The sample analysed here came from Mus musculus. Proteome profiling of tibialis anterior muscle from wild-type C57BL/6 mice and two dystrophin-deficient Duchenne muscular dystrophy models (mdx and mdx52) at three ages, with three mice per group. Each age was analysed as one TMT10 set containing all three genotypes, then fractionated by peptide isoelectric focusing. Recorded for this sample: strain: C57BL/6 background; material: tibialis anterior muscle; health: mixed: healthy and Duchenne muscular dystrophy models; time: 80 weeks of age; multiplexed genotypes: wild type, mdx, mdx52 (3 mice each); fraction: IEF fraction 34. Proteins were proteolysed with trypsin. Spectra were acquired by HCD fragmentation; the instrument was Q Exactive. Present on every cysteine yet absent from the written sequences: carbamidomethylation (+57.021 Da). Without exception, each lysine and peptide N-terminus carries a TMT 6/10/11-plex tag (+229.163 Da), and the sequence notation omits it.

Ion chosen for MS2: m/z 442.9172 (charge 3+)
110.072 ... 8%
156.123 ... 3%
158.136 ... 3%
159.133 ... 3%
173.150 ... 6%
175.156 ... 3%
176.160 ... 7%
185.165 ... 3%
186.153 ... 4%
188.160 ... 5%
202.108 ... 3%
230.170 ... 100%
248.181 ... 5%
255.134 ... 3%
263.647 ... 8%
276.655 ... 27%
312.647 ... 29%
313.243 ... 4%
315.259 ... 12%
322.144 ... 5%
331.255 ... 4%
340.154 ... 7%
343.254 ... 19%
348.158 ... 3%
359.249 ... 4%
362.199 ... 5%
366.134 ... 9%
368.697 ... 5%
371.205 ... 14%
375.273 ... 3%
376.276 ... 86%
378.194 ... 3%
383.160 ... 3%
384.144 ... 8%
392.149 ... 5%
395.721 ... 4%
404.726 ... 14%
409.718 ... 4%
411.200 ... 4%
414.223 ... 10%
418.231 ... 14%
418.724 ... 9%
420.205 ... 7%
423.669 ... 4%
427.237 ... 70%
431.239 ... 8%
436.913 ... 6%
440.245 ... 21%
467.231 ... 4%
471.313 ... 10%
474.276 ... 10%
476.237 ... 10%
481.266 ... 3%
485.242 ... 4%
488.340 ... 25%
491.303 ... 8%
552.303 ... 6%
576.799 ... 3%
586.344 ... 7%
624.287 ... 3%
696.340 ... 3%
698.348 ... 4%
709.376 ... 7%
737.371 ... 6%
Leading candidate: LQDLVDK and a calcium ion in place of two protons (+37.947 Da), position not fixed by the fragments (highly likely)
Observed mass: 1325.730 Da
Fragment assignments: 230.170: whole tag, 315.259: a1, 343.254: b1, 359.249: y1-NH3, 366.134: int D(ca)LV, 376.276: y1, 420.205: y5-NH3 2+, 436.913: prec-H2O 3+, 471.313: b2, 474.276: y2-NH3, 491.303: y2, 624.287: b3, 709.376: a4, 737.371: b4